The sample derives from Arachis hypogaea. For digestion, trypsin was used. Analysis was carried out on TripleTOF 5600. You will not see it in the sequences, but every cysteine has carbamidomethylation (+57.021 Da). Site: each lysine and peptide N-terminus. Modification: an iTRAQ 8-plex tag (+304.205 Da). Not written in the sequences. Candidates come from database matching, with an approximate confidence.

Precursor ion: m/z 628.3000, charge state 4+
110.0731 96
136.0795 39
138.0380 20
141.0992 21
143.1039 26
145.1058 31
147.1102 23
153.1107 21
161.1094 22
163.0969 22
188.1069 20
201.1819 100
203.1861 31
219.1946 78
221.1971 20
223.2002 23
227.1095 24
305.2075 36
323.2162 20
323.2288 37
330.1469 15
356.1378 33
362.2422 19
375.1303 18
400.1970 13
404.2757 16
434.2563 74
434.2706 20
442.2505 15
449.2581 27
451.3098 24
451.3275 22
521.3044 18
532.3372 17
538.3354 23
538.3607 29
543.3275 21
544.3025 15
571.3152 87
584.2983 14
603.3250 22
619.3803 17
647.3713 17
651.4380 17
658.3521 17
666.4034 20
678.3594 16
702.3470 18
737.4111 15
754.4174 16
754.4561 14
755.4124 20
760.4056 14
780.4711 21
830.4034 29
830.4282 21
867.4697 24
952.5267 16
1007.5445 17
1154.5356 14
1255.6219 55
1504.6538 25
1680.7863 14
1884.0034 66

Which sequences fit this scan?
EHMQYCVDHPEEISK - secure

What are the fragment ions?
y1 (451.3098), y2 (538.3607), y3 (651.4380), y4 (780.4711), y11 (1680.7863), b1 (434.2563), b2 (571.3152), b3 (702.3470), b4 (830.4034), b9 (1504.6538), a2 (543.3275), internal CVD (375.1303), imm. H (110.0731)

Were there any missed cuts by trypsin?
No missed sites.